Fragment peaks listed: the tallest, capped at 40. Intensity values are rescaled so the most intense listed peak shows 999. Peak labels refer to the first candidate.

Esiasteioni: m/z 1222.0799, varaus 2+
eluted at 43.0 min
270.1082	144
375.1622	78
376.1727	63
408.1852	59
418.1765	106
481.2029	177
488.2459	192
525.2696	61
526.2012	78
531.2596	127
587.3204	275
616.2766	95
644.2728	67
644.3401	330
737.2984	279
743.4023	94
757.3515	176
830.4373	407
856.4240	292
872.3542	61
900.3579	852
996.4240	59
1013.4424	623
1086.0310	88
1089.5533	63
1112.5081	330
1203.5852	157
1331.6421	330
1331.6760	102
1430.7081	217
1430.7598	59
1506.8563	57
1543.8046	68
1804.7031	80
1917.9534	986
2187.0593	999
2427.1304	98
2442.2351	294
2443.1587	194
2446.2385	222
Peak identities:
418.1765	y3+
531.2596	y4+
644.3401	y5+
743.4023	y6+
830.4373	y7+
1089.5533	y9+
1203.5852	y10+
1331.6421	y12+
1430.7081	y13+
1543.8046	y14+
1917.9534	y17+
2187.0593	y20+
526.2012	b5+
737.2984	b7+
900.3579	b8+
1013.4424	b9+
1112.5081	b10+
996.4240	b9-NH3+
2443.1587	p+
270.1082	int(PGD)
481.2029	int(PGDPN)
587.3204	int(PNYLV)
644.2728	int(PGDPNY)
Best candidate: C(+39.99)LPGDPNYLVGANC(+57.02)VSVLIDHF [75%] or none of these [25%]

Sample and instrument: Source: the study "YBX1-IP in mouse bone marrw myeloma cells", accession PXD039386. Species of origin: Mus musculus. Sample conditions: material: bone marrow myeloma cells; treatment: immunoprecipitation with anti-YBX1 antibody; extract: YBX1 immunoprecipitate, in-gel trypsin digest. Cleaved with trypsin. The peptide ions were fragmented by CID; the mass spectrometer was Q Exactive HF.